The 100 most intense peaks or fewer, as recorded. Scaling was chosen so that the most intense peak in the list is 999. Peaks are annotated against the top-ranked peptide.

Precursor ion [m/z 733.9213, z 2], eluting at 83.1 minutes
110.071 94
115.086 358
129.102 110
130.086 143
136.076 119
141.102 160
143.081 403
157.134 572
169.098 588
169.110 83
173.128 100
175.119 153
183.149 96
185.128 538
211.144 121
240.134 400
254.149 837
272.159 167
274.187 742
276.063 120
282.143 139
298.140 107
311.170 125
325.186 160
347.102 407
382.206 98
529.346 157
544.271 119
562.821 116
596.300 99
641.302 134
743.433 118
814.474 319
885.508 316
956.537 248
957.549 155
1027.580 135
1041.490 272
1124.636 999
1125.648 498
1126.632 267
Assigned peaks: y1+ 175.119, y5+ 529.346, y7+ 743.433, y8+ 814.474, y9+ 885.508, y10+ 956.537, y11+ 1027.580, y12+ 1124.636, y12++ 562.821, b2+ 185.128, b3+ 272.159, b3-H2O+ 254.149, b4-H2O+ 325.186, a2+ 157.134, internal-AA-CO 115.086, internal-AP-CO 141.102, internal-AA 143.081, internal-AP 169.098, internal-APA 240.134, internal-APAA 311.170, internal-PAAAA 382.206, y10+ 13C 957.549, y12+ 13C 1125.648
Top candidate: ALSAPAAAAVDAVIAR (secure)
Modifications: none; Mass error: +1.9 ppm; Matched intensity: 70%; Order not fixed by the main ion series: A1-L2, V10-D11, A12-A15

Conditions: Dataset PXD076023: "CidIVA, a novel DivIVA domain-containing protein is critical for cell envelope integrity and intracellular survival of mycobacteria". Sample conditions: organism: Mycobacterium smegmatis; material: cell lysate immunoprecipitate; treatment: anti-FLAG pull-down; time: 12 h growth. Digestion enzyme: trypsin. MS/MS on orbitrap, fragmentation by HCD.